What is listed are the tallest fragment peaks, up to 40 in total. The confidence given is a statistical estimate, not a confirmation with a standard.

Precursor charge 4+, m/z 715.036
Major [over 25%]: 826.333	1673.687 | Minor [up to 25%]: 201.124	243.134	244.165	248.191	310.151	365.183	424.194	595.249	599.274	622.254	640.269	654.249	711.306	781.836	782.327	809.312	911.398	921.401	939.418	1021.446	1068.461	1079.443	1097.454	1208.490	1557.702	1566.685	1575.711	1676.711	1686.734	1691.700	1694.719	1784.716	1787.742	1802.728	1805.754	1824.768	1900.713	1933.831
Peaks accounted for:
244.165,y2 +PK
595.249,y5 +PSS(+79.97)
310.151,b3 +TAH
424.194,b4 +N
640.269,b6 +SE
711.306,b7 +A
826.333,b8 +D
939.418,b9 +L
1068.461,b10 +E
781.836,y13-H3PO4^2
1691.700,y14-H3PO4
1900.713,y15-H2O
1933.831,y16-H3PO4
622.254,b6-H2O
809.312,b8-NH3
921.401,b9-H2O
243.134,int LE
Suggested sequence: TAHNSEADLEES(+79.97)FNEHELEPSS(+79.97)PK, 75%; or TAHNSEADLEES(+79.97)FNEHELEPS(+79.97)SPK, 15%
The fragments leave the site open.
From protein: PHD finger protein 6 (PHF6, Q8IWS0); Residues: 134-157; Organism: Homo sapiens; Measured neutral mass: 2856.115 Da

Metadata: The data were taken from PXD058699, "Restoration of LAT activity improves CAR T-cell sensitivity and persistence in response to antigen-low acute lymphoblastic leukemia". This one is from Homo sapiens. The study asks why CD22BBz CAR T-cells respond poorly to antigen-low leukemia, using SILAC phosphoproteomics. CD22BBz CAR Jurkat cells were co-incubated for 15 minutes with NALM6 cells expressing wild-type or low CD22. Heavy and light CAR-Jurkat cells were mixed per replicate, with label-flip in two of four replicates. Digestion of the proteins employed trypsin. Instrument: Q Exactive HF-X. Fragment m/z values are singly charged equivalents where a charge could be assigned, and as recorded otherwise.